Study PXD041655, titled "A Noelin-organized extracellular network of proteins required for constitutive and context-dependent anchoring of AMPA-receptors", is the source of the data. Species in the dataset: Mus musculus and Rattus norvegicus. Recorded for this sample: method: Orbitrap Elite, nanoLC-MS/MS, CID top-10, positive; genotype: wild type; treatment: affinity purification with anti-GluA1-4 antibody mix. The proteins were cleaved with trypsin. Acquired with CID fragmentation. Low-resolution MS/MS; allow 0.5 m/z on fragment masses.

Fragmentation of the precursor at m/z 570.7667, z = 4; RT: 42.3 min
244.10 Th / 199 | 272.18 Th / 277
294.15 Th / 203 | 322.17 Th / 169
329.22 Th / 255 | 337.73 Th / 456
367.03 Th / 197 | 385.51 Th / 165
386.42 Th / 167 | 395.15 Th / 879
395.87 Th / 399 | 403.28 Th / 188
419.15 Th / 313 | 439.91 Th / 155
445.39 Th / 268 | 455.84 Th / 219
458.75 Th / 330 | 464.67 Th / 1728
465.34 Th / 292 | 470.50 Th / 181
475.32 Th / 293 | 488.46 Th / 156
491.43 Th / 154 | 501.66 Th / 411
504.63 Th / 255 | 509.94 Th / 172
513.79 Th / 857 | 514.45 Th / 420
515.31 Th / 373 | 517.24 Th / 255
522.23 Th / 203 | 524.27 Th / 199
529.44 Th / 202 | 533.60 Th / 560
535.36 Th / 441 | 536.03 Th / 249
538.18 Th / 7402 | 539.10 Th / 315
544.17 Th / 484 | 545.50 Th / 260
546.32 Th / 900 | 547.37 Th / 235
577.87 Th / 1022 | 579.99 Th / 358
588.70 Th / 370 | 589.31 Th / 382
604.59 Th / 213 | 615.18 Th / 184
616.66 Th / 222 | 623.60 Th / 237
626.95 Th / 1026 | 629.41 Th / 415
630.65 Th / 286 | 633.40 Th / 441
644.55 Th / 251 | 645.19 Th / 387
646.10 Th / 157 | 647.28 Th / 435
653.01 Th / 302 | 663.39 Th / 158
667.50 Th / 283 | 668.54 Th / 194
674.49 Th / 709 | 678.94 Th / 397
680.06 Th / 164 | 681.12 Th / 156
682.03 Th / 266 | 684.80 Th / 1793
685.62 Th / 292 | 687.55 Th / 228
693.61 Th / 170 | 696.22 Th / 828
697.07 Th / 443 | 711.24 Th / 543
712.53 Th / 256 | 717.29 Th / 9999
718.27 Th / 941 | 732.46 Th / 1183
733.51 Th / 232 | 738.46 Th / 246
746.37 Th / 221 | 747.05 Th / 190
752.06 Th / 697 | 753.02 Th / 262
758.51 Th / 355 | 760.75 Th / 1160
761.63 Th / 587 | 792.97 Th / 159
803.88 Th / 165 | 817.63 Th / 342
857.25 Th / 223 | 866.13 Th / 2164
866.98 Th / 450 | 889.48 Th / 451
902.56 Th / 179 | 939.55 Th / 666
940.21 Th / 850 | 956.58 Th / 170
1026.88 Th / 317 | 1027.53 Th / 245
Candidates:
1) MPC[Propionamide]FPIESKEEEDKAEQAK (prob. 0.85)
Mods: propionamide on C3
Elemental formula: C97H154N24O35S2
Calculated mass: 2279.0450 Da
Intensity explained: 41%
Organism: Mus musculus
Precursor neutral mass: 2279.038 Da
Order not fixed by the main ion series: I6-E7, S8-E12, E16-K19
Explained peaks: y7++ at 395.15, y12+++ at 464.67, y4 at 475.32, y5 at 546.32, y5 M+1 at 547.37, y15+++ at 577.87, y16+++ at 626.95, b5 at 647.28, y6 at 674.49, y17+++ at 684.80, y12++ at 696.22, y18+++ at 717.29, a6 at 732.46, y15++ at 866.13, b7 at 889.48